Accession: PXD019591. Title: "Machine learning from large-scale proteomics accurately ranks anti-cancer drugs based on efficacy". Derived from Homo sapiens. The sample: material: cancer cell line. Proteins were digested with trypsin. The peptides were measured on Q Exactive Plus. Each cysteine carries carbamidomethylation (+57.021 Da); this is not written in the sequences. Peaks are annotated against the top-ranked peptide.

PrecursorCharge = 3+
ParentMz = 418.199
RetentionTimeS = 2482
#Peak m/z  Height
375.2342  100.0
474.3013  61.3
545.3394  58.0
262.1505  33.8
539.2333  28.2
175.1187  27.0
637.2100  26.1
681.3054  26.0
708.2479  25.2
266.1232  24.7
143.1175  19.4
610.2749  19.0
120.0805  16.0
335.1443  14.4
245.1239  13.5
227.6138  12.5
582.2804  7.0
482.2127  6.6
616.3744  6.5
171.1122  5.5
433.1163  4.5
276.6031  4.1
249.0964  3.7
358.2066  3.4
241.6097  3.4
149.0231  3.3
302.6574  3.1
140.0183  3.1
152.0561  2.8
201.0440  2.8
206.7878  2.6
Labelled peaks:
- imm. F, 120.0805
- internal AV-CO, 143.1175
- internal AV, 171.1122
- y(1), 175.1187
- b(4)-H3PO4^2+, 241.6097
- y(2)-NH3, 245.1239
- b(2)-NH3, 249.0964
- y(2), 262.1505
- b(2), 266.1232
- b(3)-H3PO4, 335.1443
- y(3)-NH3, 358.2066
- y(3), 375.2342
- b(3), 433.1163
- y(4), 474.3013
- b(4)-H3PO4, 482.2127
- b(5)-H3PO4, 539.2333
- y(5), 545.3394
- b(6)-H3PO4, 610.2749
- y(6), 616.3744
- b(5), 637.2100
- b(7)-H3PO4, 681.3054
- b(6), 708.2479
First choice: HQS[Phospho]FGAAVLSR
Probability: 0.99
Modifications: phosphorylation on S3
Calculated mass: 1251.5761 Da
Matched intensity: 93%
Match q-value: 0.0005
Species: Homo sapiens
Residues whose order the peaks leave open: H1-Q2, F4-G5